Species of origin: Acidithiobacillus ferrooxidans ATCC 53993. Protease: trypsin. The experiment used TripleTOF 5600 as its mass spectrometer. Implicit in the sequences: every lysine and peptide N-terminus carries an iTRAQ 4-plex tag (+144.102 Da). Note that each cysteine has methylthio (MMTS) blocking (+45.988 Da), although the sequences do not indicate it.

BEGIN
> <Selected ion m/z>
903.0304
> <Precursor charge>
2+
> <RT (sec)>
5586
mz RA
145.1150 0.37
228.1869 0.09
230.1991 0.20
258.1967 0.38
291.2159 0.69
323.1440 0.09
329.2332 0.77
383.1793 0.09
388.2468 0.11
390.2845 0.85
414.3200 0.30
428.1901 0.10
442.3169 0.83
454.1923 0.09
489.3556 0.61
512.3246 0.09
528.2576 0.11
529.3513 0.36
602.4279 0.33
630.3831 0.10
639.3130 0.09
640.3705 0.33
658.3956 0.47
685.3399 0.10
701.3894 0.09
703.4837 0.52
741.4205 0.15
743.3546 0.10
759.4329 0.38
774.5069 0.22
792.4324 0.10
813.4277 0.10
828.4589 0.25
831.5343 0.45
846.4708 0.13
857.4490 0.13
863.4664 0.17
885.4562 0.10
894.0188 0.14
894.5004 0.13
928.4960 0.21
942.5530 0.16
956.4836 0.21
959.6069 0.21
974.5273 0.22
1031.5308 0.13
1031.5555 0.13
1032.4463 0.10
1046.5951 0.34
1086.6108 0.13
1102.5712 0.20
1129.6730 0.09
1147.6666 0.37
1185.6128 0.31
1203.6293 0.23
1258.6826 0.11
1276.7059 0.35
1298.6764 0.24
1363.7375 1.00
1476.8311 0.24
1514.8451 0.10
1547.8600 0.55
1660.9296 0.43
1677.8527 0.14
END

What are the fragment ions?
291.2159 → y1 +K
390.2845 → y2 +V
489.3556 → y3 +V
602.4279 → y4 +I
703.4837 → y5 +T
774.5069 → y6 +A
831.5343 → y7 +G
959.6069 → y8 +Q
1147.6666 → y10 +TS
1276.7059 → y11 +E
1363.7375 → y12 +S
1476.8311 → y13 +I
1547.8600 → y14 +A
258.1967 → b1 +I
329.2332 → b2 +A
442.3169 → b3 +I
529.3513 → b4 +S
658.3956 → b5 +E
759.4329 → b6 +T
846.4708 → b7 +S
974.5273 → b8 +Q
1031.5555 → b9 +G
1102.5712 → b10 +A
1203.6293 → b11 +T
1514.8451 → b14 +IVV
1129.6730 → y10-H2O
640.3705 → b5-H2O
741.4205 → b6-H2O
828.4589 → b7-H2O
1185.6128 → b11-H2O
230.1991 → a1
414.3200 → a3
894.0188 → precursor-H2O++

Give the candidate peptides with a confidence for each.
IAISETSQGATIVVK 99%

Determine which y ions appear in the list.
y1, y2, y3, y4, y5, y6, y7, y8, y10, y11, y12, y13 and y14.

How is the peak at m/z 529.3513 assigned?
m/z 529.3513 represents b4, namely the first 4 residues (IAIS), charge 1+.

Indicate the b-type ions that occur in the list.
b1, b2, b3, b4, b5, b6, b7, b8, b9, b10, b11 and b14.